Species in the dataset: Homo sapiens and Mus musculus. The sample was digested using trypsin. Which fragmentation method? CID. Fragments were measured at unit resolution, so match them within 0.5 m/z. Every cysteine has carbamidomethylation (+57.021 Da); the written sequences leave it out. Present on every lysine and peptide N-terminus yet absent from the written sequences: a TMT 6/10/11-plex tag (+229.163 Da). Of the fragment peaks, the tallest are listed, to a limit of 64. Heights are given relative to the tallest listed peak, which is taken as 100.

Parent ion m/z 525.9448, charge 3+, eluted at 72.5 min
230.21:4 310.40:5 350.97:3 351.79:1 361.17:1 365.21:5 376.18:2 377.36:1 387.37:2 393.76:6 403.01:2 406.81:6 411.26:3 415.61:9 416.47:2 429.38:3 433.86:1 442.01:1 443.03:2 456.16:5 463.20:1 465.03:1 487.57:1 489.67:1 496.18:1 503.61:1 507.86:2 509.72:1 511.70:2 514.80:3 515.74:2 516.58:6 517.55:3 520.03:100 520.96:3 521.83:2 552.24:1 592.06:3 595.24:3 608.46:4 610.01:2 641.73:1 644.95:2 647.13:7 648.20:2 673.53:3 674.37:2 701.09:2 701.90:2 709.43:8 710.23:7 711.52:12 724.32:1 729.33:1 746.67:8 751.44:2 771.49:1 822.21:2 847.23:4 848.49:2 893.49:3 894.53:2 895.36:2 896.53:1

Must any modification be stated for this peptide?
No modification to report.

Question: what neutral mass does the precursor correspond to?
1574.813 Da, i.e. (m/z − 1.00728) × 3.

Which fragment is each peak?
y5 (647.13), y7 +TV (847.23), b3 +TTC (592.06), b8²⁺ (595.24), parent-H2O³⁺ (520.03), y5+i (648.20)

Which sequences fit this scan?
TTCHTVMEVLR
Assignment confidence: secure

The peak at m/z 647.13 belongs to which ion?
That's y5 at m/z 647.13, in other words the last 5 residues (MEVLR), charge 1+.

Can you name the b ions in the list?
b3 and b8.

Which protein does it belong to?
Serine/threonine-protein kinase mTOR (Mtor, Q9JLN9, Mus musculus), residues 2398 to 2408.